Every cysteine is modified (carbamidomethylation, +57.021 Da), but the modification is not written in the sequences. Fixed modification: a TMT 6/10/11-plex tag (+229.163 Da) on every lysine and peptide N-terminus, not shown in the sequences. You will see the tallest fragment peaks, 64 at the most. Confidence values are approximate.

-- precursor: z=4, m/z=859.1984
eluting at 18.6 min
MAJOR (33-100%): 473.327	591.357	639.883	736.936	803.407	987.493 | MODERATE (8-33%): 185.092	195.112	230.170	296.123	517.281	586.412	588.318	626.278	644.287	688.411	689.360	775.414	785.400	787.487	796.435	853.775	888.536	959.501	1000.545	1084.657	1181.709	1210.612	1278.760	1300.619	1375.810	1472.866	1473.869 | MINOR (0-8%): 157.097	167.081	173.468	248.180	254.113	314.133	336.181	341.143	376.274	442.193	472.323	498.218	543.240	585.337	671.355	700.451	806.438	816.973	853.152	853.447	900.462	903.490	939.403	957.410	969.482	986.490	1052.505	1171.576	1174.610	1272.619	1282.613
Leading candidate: ASEATNPSPSEPSSSTTTPPPPPVTSNLPK
Match confidence: 0.99
Could also be: none
Formula: C143[13C]8H243N35[15N]2O53; Monoisotopic mass: 3432.7666 Da; Backbone bonds with an ion: 19 of 29; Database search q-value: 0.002; Protein match: Large ribosomal subunit protein mL46 (CTHT_0026130, G0S6B2); Species: Chaetomium thermophilum; Termini: one end was not made by the enzyme; Order taken from the database: A1-E3, P9-S10, P12-T18, P23-V24
Annotated peaks:
* 376.27 = y1 +K
* 473.33 = y2 +P
* 586.41 = y3 +L
* 700.45 = y4 +N
* 787.49 = y5 +S
* 888.54 = y6 +T
* 1084.66 = y8 +PV
* 1181.71 = y9 +P
* 591.36 = y9++
* 1278.76 = y10 +P
* 639.88 = y10++
* 1375.81 = y11 +P
* 688.41 = y11++
* 1472.87 = y12 +P
* 736.94 = y12++
* 517.28 = b3 +ASE
* 588.32 = b4 +A
* 689.36 = b5 +T
* 803.41 = b6 +N
* 900.46 = b7 +P
* 987.49 = b8 +S
* 1171.58 = b10 +PS
* 1300.62 = b11 +E
* 671.36 = b5-H2O
* 785.40 = b6-H2O
* 969.48 = b8-H2O
* 1282.61 = b11-H2O
* 775.41 = a6
* 959.50 = a8
* 1272.62 = a11
* 157.10 = int(PS-CO)
* 167.08 = int(PS-H2O)
* 185.09 = int(PS)
* 195.11 = int(PP)
* 296.12 = int(PSE-H2O)
* 314.13 = int(PSE)
* 498.22 = int(PSPSE)
* 585.34 = int(PPPPPV)
* 230.17 = tag ion
* 1473.87 = y12 isotope

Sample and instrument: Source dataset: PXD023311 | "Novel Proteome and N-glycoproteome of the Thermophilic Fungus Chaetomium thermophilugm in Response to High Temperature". The sample analysed here came from Thermochaetoides thermophila. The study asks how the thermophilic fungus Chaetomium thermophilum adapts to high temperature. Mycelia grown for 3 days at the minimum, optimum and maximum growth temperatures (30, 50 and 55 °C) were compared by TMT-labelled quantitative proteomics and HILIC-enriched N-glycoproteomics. Sample conditions: strain: CGMCC 3.17990; material: mycelium; medium: CCM medium; time: 3 days growth; temperature: 30, 50 and 55 °C mixed in one TMT set; fraction: 16. Proteins were digested with trypsin. The instrument was Q Exactive Plus, and the fragmentation method was HCD.